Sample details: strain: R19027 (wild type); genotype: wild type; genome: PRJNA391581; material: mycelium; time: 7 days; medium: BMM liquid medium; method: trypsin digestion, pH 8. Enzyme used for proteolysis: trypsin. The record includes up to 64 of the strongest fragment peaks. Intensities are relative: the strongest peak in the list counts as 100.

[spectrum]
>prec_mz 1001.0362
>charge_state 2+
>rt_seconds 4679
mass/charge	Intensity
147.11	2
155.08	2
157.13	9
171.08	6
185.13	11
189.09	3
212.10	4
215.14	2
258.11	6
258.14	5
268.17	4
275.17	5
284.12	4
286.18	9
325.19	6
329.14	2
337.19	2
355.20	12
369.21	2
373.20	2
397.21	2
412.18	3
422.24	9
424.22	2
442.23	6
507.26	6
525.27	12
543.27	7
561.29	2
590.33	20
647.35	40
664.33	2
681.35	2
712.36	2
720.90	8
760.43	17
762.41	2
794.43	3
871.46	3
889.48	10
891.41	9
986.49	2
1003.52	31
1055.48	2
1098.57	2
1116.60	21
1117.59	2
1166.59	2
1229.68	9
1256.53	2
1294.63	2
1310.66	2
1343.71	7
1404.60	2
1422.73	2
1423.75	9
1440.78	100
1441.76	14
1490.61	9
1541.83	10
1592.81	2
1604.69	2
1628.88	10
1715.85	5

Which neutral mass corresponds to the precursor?
Mass (neutral) 2000.058 Da, computed as (m/z − 1.00728) × 2.

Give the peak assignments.
147.11 -> y(1)+ | 155.08 -> internal GP | 157.13 -> a(2)+ | 171.08 -> internal TS-H2O | 185.13 -> b(2)+ | 189.09 -> internal TS | 212.10 -> internal PN | 215.14 -> internal LT | 258.14 -> y(2)-NH3+ | 268.17 -> b(3)-H2O+ | 275.17 -> y(2)+ | 286.18 -> b(3)+ | 325.19 -> internal PNL | 355.20 -> b(4)-H2O+ | 373.20 -> b(4)+ | 397.21 -> internal ELGP | 422.24 -> y(3)+ | 442.23 -> b(5)-H2O+ | 543.27 -> b(6)-H2O+ | 561.29 -> b(6)+ | 590.33 -> y(5)+ | 647.35 -> y(6)+ | 681.35 -> internal PNLLNE | 720.90 -> y(13)++ | 760.43 -> y(7)+ | 762.41 -> y(14)-H2O++ | 871.46 -> y(8)-H2O+ | 889.48 -> y(8)+ | 986.49 -> y(9)-NH3+ | 1003.52 -> y(9)+ | 1116.60 -> y(10)+ | 1229.68 -> y(11)+ | 1423.75 -> y(13)-NH3+ | 1440.78 -> y(13)+ | 1541.83 -> y(14)+ | 1628.88 -> y(15)+

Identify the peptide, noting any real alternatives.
{"ALTSSTPNLLNELGPAFQK": "99%"}

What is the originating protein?
F-actin-capping protein subunit alpha (SMACR_06334, A0A8S8ZZZ7), residues 29 to 47.

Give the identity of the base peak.
Identity of m/z 1440.78: y(13)+ - the last 13 residues (PNLLNELGPAFQK), charge 1+.

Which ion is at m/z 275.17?
m/z 275.17 is assigned as y(2)+, that is, the last 2 residues (QK), charge 1+.

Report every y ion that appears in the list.
y1, y2, y3, y5, y6, y7, y8, y9, y10, y11, y13, y14 and y15.